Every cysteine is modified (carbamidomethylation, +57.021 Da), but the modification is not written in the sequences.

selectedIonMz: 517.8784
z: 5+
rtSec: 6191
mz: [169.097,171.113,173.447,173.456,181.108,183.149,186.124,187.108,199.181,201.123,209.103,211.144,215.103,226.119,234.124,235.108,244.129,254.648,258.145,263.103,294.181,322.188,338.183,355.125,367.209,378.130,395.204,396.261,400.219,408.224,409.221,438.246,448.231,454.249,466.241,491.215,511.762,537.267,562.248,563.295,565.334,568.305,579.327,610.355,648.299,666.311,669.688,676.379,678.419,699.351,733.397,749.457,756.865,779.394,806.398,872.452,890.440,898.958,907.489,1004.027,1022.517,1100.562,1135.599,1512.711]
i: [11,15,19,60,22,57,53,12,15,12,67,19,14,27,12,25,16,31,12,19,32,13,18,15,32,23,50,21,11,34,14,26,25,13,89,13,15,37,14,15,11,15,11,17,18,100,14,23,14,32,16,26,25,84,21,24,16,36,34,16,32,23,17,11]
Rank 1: LGSIHAPIGKVDFDLDKIEENFK, 99%
Modified residues: none
Molecular formula: C118H185N29O36
Calculated mass: 2584.3537 Da
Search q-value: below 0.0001
Protein: Large ribosomal subunit protein uL1 (rplA, Q8RHI3)
Taxon: Fusobacterium nucleatum
Fragment annotation: 169.097 internal-AP, 171.113 b2, 181.108 internal-HA-CO, 183.149 internal-PI-CO, 186.124 internal-GK, 187.108 internal-VD-CO, 201.123 internal-SI, 209.103 internal-HA, 211.144 internal-PI, 215.103 internal-VD, 235.108 internal-DF-CO, 244.129 internal-DK, 254.648 b5 2+, 258.145 b3, 263.103 internal-DF, 294.181 y2, 322.188 internal-IHA, 338.183 internal-SIH, 378.130 internal-DFD, 395.204 internal-GSIH, 396.261 internal-PIGK, 400.219 internal-GKVD, 408.224 y3, 409.221 internal-SIHA, 454.249 y7 2+, 491.215 internal-DFDL, 511.762 y8 2+, 537.267 y4, 568.305 y9 2+, 579.327 b6, 610.355 internal-PIGKVD, 648.299 y5-H2O, 666.311 y5, 669.688 y17 3+, 676.379 b7, 699.351 y11 2+, 756.865 y12 2+, 779.394 y6, 806.398 y13 2+, 890.440 y15-NH3 2+, 898.958 y15 2+, 907.489 y7, 1004.027 y17 2+, 1022.517 y8, 1135.599 y9, 1512.711 y12

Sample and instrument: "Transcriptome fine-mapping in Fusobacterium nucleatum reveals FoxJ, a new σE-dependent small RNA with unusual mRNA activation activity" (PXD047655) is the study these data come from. Biological source: Fusobacterium nucleatum subsp. nucleatum ATCC 23726. Conditions of this sample: strain: ATCC 23726; material: cells; genome: NZ_CP028109.1. Digestion was done with trypsin. MS/MS on Orbitrap Fusion, fragmentation by HCD.